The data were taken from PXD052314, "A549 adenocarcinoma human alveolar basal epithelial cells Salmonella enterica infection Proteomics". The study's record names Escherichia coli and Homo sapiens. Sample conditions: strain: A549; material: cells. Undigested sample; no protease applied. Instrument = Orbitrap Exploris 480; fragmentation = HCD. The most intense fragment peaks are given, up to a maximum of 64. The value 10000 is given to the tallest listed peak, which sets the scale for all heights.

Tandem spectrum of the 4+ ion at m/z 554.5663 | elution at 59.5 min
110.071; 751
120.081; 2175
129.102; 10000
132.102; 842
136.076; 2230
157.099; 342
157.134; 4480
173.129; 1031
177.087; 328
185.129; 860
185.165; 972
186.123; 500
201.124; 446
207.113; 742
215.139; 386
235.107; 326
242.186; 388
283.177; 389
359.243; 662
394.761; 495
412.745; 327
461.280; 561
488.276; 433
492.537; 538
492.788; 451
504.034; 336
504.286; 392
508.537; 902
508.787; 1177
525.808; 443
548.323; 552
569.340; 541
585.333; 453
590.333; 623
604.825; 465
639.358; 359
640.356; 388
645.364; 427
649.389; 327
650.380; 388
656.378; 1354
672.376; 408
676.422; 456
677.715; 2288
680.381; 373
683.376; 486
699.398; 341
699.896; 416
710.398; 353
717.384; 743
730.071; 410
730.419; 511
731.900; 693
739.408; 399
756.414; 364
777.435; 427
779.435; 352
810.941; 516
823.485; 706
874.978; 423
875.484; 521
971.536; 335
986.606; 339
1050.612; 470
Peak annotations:
- y1 +L, 132.102
- y4 +LRM[+15.9949], 548.323
- y5 +K, 676.422
- y6 +F, 823.485
- y9 +GGL, 1050.612
- y9++, 525.808
- y10++ +E, 590.333
- y11++ +W, 683.376
- y12++ +P, 731.900
- y12+++, 488.276
- y14++ +GT, 810.941
- y15++ +K, 874.978
- y17+++ +GK, 645.364
- y18+++ +P, 677.715
- y18++++, 508.537
- b2 +AI, 185.129
- b13++, 640.356
- y2-CH4SO, 215.139
- y12-CH4SO++, 699.896
- a2, 157.134
- internal PGK, 283.177
- internal PGKKGT, 569.340
- imm F, 120.081
- y18++++ M+1, 508.787
- y15++ M+1, 875.484
Peptide call: AIPGKKGTPWEGGLFKLRM[+15.9949]L [99%]
Molecular formula: C103H167N27O25S; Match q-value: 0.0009; Organism: Homo sapiens; Neutral mass: 2214.236 Da